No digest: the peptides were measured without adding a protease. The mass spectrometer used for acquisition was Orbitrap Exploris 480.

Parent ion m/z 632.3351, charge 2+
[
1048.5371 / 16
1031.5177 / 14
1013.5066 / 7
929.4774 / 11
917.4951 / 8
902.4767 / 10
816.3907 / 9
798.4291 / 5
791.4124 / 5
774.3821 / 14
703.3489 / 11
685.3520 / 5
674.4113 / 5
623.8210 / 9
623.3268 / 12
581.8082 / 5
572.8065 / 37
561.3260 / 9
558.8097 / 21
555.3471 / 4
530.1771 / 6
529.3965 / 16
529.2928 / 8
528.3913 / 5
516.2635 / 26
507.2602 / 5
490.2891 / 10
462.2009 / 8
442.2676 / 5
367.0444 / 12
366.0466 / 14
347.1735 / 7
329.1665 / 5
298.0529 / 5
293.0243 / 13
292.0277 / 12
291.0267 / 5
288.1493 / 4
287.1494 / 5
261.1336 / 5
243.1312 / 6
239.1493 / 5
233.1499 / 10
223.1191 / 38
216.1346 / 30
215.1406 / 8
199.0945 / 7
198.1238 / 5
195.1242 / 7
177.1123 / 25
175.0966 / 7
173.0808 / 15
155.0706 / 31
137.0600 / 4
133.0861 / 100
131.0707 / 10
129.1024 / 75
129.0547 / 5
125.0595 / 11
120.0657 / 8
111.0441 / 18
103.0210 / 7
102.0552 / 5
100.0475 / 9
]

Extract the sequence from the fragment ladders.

The 2+ precursor at m/z 632.3351 corresponds to a neutral mass of 1262.656 Da.

In the y series, reading runs from the C-terminus and begins at water plus a proton (19.018):
y1 120.0657: +101.0479 = T
y2 233.1499: +113.0842 = L/I
y4 490.2891: +257.1392 = a gap that could be E + K, or R + T
y5 561.3260: +71.0369 = A
y6 674.4113: +113.0853 = L/I
y8 917.4951: +243.0838 = a gap that could be D + Q, or E + N, or G + W
y9 1048.5371: +131.0420 = M
Spacing between the final y ion and MH+: 215.13 = a gap that could be K + S

With a proton (1.007) as the starting point, the b ladder from the N-terminus reads:
b2 216.1346: +215.1273 = a gap that could be K + S
b3 347.1735: +131.0389 = M
b4 462.2009: +115.0274 = D
b6 703.3489: +241.1480 = a gap that could be L/I + Q
b7 774.3821: +71.0332 = A
b8 902.4767: +128.0946 = K
b9 1031.5177: +129.0410 = E
Taking water and the last b ion from MH+ leaves 214.13 = a gap that could be L/I + T

Across the two ladders, b 462.2009 to the complement of y 674.4113: 128.06 = Q

The steps fix (215.1273 Da)MDQLAKELT, where a mass stands for residues that they leave open. Any L could be I.

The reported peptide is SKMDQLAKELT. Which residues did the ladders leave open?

SK weighs 215.127, for the gap of 215.1273.
The whole peptide comes to 1262.654 Da, against 1262.656 measured.

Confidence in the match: confident
What each peak is: 102.0552 y1-H2O, 120.0657 y1, 198.1238 b2-H2O, 215.1406 y2-H2O, 216.1346 b2, 233.1499 y2, 329.1665 b3-H2O, 347.1735 b3, 442.2676 internal-LAKE, 462.2009 b4, 490.2891 y4, 507.2602 b9-H2O²⁺, 516.2635 b9²⁺, 561.3260 y5, 572.8065 b10²⁺, 623.3268 precursor-H2O²⁺, 623.8210 precursor-NH3²⁺, 674.4113 y6, 703.3489 b6, 774.3821 b7, 902.4767 b8, 917.4951 y8, 1013.5066 b9-H2O, 1031.5177 b9, 1048.5371 y9